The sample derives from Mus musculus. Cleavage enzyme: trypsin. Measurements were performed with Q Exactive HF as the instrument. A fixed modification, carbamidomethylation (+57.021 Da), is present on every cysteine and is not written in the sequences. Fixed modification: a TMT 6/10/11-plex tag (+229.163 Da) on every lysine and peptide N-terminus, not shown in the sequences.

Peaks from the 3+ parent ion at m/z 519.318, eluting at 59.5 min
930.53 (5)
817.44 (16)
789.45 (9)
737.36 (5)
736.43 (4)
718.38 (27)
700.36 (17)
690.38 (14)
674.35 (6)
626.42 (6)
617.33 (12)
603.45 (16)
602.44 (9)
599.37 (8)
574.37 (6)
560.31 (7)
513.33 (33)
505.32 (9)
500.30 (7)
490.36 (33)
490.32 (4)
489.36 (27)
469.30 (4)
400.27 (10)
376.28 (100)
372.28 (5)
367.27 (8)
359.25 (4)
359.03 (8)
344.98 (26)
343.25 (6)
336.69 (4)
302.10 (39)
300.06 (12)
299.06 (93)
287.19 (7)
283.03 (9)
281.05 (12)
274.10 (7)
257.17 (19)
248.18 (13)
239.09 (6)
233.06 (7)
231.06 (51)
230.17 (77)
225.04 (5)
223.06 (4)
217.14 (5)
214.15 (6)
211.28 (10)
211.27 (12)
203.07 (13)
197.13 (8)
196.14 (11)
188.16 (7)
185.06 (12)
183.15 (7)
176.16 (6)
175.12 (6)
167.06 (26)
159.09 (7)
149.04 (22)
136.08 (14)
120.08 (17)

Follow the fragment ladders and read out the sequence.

The precursor at m/z 519.318, charge 3+, has a neutral mass of 1554.932 Da.

With water plus a proton (19.018) as the starting point, the y ladder from the C-terminus reads:
y1 376.28: +357.26 = K(+229.16)
y2 513.33: +137.05 = H
y3 626.42: +113.09 = L/I
From the last y ion up to MH+: 929.52 = an unresolved gap

b series, N-terminal residue first, counted from a proton (1.007):
b1 287.19: +286.18 = G with the terminal +229.16
b2 400.27: +113.08 = L/I
b3 560.31: +160.04 = C(+57.02)
b4 617.33: +57.02 = G
b5 718.38: +101.05 = T
b6 817.44: +99.06 = V
b7 930.53: +113.09 = L/I
Remainder from the last b ion to MH+ minus water: 607.40 = an unresolved gap

For the matched peptide, GLCGTVLIHK, the calculated mass is 1554.932 Da. The steps do not tell L from I, so the letters chosen there are not shown by the ladders.

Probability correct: 0.99
Labelled peaks: intact tag at 230.17 | y2++ at 257.17 | b1+ at 287.19 | y1-NH3+ at 359.25 | a2+ at 372.28 | y1+ at 376.28 | b2+ at 400.27 | y2+ at 513.33 | b3+ at 560.31 | b4+ at 617.33 | y3+ at 626.42 | a5+ at 690.38 | b5-H2O+ at 700.36 | b5+ at 718.38 | a6+ at 789.45 | b6+ at 817.44 | b7+ at 930.53